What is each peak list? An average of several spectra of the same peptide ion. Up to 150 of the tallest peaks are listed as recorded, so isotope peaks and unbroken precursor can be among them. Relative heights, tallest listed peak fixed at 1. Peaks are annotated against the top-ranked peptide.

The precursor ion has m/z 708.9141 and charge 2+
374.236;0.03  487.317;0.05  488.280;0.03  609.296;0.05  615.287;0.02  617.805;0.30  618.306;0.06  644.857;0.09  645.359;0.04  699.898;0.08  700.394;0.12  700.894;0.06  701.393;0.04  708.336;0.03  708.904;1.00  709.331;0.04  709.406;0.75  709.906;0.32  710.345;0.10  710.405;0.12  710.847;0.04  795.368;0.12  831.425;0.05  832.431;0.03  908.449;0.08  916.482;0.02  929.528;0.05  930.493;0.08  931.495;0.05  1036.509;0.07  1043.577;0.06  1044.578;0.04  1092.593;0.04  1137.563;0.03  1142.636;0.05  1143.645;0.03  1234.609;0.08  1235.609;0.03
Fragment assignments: y3 = 374.236, y4 = 487.317, b4 = 488.280, y12^2 = 644.857, y12^2 iso1 = 645.359, parent-H2O^2 = 699.898, parent-NH3^2 = 700.394, parent-NH3^2 iso1 = 700.894, parent-NH3^2 iso2 = 701.393, parent^2 = 708.904, parent^2 iso1 = 709.406, parent^2 iso2 = 709.906, parent^2 iso3 = 710.405, b8 = 831.425, b8 iso1 = 832.431, y9 = 929.528, b9 = 930.493, b9 iso1 = 931.495, b10 = 1043.577, b10 iso1 = 1044.578, y10 = 1092.593, b11 = 1142.636, b11 iso1 = 1143.645
Possible sequences:
1. KPVYGSQAVLVQK	99%
PTMs: none
Elemental formula: C65H109N17O18
Theoretical neutral mass: 1415.8136 Da
Bond coverage: 7 of 12
Order not fixed by the main ion series: P2-V3, G5-A8, Q12-K13

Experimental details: Species: Zea mays. The method of fragmentation was CID.